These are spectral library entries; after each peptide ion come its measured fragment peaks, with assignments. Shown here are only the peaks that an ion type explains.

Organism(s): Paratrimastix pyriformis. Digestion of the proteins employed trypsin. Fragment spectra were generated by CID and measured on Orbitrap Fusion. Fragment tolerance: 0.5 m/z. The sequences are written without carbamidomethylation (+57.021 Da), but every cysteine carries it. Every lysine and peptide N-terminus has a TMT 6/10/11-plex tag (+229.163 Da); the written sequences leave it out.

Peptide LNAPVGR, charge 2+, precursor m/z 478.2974
158.10 24 y1-NH3
175.18 23 y1
313.22 10 y3-H2O
315.33 16 a1
343.32 40 b1
411.22 17 y4-NH3
428.31 22 y4
457.23 65 b2
469.51 100 parent-H2O++
499.31 27 y5
528.34 80 b3
596.31 10 y6-NH3
613.32 78 y6
625.31 10 b4
696.43 19 a5
724.43 76 b5
781.45 62 b6
Confidence in the match: very high, 99%

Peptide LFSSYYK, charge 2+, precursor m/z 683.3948
315.33 19 a1
343.28 44 b1
376.32 24 y1
462.26 9 a2
490.34 30 b2
491.41 3 b2 isotope
539.30 27 y2
549.27 6 a3
577.26 21 b3
578.29 2 b3 isotope
636.34 3 a4
646.20 4 b4-H2O
664.29 17 b4
665.32 4 b4 isotope
674.35 26 parent-H2O++
702.33 19 y3
789.35 30 y4
799.44 6 a5
809.36 6 b5-H2O
827.40 19 b5
876.46 56 y5
990.69 19 b6
1023.72 100 y6
Confidence in the match: very high, 99%

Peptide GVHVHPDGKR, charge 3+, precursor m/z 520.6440
295.23 100 y3++
358.21 8 a2
380.31 17 b5++
401.28 22 y5++
469.83 13 y6++
486.68 7 b7++
495.34 8 a3
587.92 8 y8++
589.32 8 y3
622.38 23 b4
693.22 18 b9++
759.32 11 b5
801.40 14 y5
802.41 9 y5 isotope
971.50 34 b7
972.57 10 b7 isotope
Confidence in the match: very high, 99%

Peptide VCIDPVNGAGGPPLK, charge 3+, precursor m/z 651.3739
342.23 100 y4++
370.95 12 y5++
376.28 28 y1
399.37 9 y6++
489.31 12 y2 or b2
520.34 7 y9++
542.89 41 b8++
578.30 41 b9++
586.36 23 y3
606.83 26 b10++
626.57 11 b11-H2O++
635.32 80 b11++
645.47 10 parent-H2O+++
683.62 62 y4 or b12++
740.46 10 y5
797.49 29 y6
913.42 11 b6
1269.66 31 b11
1270.59 11 b11 isotope
Confidence in the match: very high, 99%

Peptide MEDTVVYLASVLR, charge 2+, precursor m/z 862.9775
333.25 5 a1
361.29 11 b1
462.28 7 a2
490.18 16 b2
545.35 5 y5
605.27 78 b3
606.41 5 b3 isotope
658.37 8 y6
706.24 10 b4
777.55 4 a5
787.41 5 b5-H2O
805.36 28 b5
821.66 20 y7
853.96 30 parent-H2O++
904.48 42 b6
920.59 16 y8
1019.66 12 y9
1067.53 24 b7
1120.90 100 y10
1180.71 13 b8
1235.80 25 y11
1236.80 4 y11 isotope
1251.69 9 b9
1320.76 7 b10-H2O
1364.84 23 y12
1365.84 4 y12 isotope
1419.94 9 b11-H2O
1550.84 7 b12
Confidence in the match: very high, 99%

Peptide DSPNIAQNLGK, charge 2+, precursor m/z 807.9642
345.23 24 b1
376.23 12 y1
432.25 22 b2
433.30 19 y2
528.38 9 y3-H2O
546.37 11 y3
643.21 15 b4
660.40 21 y4
728.45 17 a5
756.42 26 b5
799.23 100 parent-H2O++
827.38 10 b6
859.46 39 y6
955.50 19 b7
972.58 8 y7
1069.48 16 b8
1182.64 19 b9
1183.82 28 y9
1270.79 34 y10
Confidence in the match: very high, 99%